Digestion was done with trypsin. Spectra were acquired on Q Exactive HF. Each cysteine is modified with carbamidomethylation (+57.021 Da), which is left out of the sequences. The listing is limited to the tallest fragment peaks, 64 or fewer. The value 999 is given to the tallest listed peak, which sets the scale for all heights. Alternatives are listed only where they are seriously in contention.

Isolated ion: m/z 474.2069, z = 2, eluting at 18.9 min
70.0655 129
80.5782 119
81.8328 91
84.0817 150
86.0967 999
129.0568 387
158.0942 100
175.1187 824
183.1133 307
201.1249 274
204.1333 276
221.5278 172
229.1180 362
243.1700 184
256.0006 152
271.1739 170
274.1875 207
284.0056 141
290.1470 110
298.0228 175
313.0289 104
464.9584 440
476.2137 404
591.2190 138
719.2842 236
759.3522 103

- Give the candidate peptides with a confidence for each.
  LDAGDGEDR (confident)

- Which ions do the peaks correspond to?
  175.1187 is y1, 290.1470 is y2, 476.2137 is y4, 719.2842 is y7, 229.1180 is b2, 158.0942 is y1-NH3, 201.1249 is a2, 86.0967 is imm L/I

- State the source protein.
  Methionine--tRNA ligase (metG, P67580, Streptococcus pneumoniae), residues 590 to 598.